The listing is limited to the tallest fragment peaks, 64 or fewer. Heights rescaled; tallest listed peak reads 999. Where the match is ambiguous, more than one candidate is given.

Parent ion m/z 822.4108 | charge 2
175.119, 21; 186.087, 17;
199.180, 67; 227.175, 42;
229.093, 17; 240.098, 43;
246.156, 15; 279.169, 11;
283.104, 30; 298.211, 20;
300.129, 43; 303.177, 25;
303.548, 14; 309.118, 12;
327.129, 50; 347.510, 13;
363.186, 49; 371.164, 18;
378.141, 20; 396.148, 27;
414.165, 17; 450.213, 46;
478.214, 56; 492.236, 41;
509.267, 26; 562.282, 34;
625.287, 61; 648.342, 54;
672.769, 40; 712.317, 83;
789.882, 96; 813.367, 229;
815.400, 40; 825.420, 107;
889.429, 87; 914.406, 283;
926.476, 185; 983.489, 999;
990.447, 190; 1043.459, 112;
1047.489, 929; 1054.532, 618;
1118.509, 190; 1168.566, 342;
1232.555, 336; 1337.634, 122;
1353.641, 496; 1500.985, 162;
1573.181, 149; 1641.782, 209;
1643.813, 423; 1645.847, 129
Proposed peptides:
  LIANNAGTN[-17.0265]GSVVM[+15.9949]QR	leaning
Neutral mass: 1642.807 Da
Identified fragments: 175.119 = y1, 199.180 = a2, 227.175 = b2, 298.211 = b3, 300.129 = int ANN, 303.177 = y2, 327.129 = int AGTN[-17.0265], 371.164 = int ANNA, 450.213 = y3, 509.267 = b5-NH3, 648.342 = y5, 825.420 = y8-CH4SO, 889.429 = y8, 983.489 = y10-CH4SO, 1047.489 = y10, 1054.532 = y11-CH4SO, 1118.509 = y11, 1168.566 = y12-CH4SO, 1232.555 = y12, 1353.641 = y14-CH4SO, 1643.813 = precursor

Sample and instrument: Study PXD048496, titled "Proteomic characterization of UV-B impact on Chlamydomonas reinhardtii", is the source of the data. Material from Chlamydomonas reinhardtii was analysed. Experimental condition: material: cells, membrane-enriched pellet; treatment: UV-B; time: 16 h; medium: High Salt Medium. The peptides result from digestion with trypsin. The instrument used was Q Exactive HF.